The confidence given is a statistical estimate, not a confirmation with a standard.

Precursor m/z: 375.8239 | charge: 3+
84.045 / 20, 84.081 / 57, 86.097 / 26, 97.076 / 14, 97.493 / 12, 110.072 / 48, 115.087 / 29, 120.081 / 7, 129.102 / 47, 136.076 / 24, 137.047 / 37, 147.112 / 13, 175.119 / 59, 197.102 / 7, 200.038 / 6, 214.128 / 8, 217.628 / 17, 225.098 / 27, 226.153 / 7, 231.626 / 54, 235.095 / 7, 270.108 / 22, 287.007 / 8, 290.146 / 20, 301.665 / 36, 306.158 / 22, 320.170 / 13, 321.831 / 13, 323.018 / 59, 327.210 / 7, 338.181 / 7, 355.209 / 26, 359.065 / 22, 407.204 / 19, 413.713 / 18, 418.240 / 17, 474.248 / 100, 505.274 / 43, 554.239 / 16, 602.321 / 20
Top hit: HSIS(+79.97)M(+15.99)PAMR
Probability: 98%
Modifications: phosphorylation on S4 and oxidation on M5
Chemical formula: C42H73N14O16PS2
Monoisotopic mass: 1124.4508 Da
Error: -0.8 ppm
Explained intensity: 34%
Neutral mass: 1124.450 Da
Order taken from the database: H1-S2, S4-M5, P6-A7
Identified fragments: imm L/I at 86.097, imm H at 110.072, y1 at 175.119, a2 at 197.102, b2 at 225.098, y2 at 306.158, b3-H2O at 320.170, b3 at 338.181, b4-H3PO4 at 407.204, y4 at 474.248, b5-H3PO4 at 554.239

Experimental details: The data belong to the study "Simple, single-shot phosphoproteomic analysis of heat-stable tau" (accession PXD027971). Species listed for the study: Macaca mulatta and Rattus norvegicus. Conditions of this sample: material: dorsolateral prefrontal cortex; time: 15.5 years of age; age group: young; extract: heat-stable fraction, TiO2 phosphopeptide enrichment. Peptides were produced with trypsin as the protease. Note that the instrument was Q Exactive.